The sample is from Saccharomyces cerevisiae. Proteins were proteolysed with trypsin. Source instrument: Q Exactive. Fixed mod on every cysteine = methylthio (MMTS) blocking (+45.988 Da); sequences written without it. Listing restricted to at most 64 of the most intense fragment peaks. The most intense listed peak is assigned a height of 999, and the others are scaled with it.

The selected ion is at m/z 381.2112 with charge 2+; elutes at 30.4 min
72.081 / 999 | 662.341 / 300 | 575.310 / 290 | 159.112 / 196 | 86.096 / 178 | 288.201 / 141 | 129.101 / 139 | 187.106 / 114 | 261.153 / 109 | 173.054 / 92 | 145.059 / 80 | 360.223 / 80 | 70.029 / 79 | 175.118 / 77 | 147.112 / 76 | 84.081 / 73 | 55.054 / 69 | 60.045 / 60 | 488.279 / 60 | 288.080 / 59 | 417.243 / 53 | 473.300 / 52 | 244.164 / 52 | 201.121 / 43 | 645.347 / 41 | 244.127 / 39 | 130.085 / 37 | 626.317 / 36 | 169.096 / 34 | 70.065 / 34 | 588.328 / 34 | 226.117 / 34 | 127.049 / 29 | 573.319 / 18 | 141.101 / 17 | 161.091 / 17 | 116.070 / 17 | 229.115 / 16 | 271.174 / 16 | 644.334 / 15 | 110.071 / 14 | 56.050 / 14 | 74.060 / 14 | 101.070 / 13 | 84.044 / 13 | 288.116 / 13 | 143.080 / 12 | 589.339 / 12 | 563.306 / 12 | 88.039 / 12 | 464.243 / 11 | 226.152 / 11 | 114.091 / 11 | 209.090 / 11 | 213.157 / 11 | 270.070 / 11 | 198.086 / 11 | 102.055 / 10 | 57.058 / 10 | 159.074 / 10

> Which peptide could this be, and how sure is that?
- VSSAEIR (99%)

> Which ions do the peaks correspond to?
{"Imm-S": 60.045, "Imm-V": 72.081, "Imm-E-H2O": 84.044, "Imm-L/I": 86.096, "Imm-E": 102.055, "internal SA": 159.074, "a2": 159.112, "b2-H2O": 169.096, "y1": 175.118, "b2": 187.106, "y2-NH3": 271.174, "internal SAE": 288.116, "y2": 288.201, "y3": 417.243, "y4": 488.279, "y5": 575.310, "y6-H2O": 644.334, "y6": 662.341}

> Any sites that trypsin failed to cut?
None present.

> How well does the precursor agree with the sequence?
Using the theoretical m/z of 381.2112, one obtains an error of -0.1 ppm.

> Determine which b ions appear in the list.
b2.

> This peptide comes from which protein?
Acetyl-CoA carboxylase (ACC1, Q00955), residues 1420 to 1426.